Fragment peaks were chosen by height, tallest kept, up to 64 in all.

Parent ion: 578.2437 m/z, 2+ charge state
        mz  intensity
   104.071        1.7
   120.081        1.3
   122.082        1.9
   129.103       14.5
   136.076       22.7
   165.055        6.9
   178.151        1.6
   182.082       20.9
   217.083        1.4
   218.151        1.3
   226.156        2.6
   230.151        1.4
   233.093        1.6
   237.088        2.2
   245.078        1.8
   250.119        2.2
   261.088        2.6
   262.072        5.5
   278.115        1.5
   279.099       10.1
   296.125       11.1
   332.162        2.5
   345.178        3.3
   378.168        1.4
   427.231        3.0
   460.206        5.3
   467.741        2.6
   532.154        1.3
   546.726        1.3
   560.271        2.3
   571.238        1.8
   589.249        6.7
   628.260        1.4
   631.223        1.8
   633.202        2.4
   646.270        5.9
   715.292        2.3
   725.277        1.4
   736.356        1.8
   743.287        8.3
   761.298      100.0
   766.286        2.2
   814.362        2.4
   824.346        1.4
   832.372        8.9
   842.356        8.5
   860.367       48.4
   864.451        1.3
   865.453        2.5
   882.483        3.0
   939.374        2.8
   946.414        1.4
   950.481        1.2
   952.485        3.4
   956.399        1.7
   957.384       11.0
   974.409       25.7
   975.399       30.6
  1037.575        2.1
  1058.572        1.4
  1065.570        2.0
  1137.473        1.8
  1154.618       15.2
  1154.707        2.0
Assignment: KTDDEGDVNY, 0.99
Modifications: none
Molecular formula: C47H70N12O22
Calculated monoisotopic mass: 1154.4728 Da
Intensity explained: 68%
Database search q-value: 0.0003
Organism: Homo sapiens
What each peak is: 761.298 -> b7; 860.367 -> b8; 974.409 -> b9; 136.076 -> imm. Y; 182.082 -> y1; 296.125 -> y2; 957.384 -> b9-NH3; 279.099 -> y2-NH3; 832.372 -> a8; 842.356 -> b8-H2O; 743.287 -> b7-H2O; 589.249 -> b5; 646.270 -> b6; 460.206 -> b4; 345.178 -> b3; 245.078 -> int DE; 571.238 -> b5-H2O; 956.399 -> b9-H2O; 278.115 -> y2-H2O; 946.414 -> a9; 628.260 -> b6-H2O; 378.168 -> y3-NH3; 217.083 -> int TD; 230.151 -> b2

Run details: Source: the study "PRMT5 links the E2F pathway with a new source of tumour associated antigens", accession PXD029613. The origin of the sample is Homo sapiens. HLA class I complexes immunoprecipitated with W6/32 antibody, eluted with acetic acid, peptides separated on ProSwift RP-1S into two pooled fractions (even/odd), label-free, Orbitrap Fusion Lumos. Sample conditions: strain: HCT116; material: colon cancer cells. Digestion: none; peptides measured without protease treatment. Note that the instrument was Orbitrap Fusion Lumos.